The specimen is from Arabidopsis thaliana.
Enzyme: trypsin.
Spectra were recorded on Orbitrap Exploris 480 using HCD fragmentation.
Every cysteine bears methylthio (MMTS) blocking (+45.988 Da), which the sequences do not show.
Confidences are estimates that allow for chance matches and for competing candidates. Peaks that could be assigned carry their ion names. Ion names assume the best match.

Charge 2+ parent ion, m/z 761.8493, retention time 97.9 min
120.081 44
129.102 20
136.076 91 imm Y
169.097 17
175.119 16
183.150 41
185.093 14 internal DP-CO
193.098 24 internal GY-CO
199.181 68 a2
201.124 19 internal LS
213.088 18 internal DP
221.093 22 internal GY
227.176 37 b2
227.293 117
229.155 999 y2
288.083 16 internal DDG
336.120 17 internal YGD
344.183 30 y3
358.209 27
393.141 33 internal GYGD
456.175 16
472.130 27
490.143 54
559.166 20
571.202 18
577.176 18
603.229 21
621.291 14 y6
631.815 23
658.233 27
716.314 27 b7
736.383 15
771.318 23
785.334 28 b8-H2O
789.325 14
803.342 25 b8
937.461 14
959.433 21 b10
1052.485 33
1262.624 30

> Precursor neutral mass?
Result 1521.684 Da; calc: (m/z − 1.00728) × 2.

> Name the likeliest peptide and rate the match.
LLSDDGDSVGYGDPL (prob. 99%)

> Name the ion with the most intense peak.
m/z 229.155: y2, the last 2 residues (PL), charge 1+.

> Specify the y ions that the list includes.
y2, y3 and y6.

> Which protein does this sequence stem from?
tRNA (guanine(37)-N1)-methyltransferase (AT9943_LOCUS13765, A0A7G2ERT9), residues 743 to 757; number of other genes with the same peptide: 2.

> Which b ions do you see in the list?
b2, b7, b8 and b10.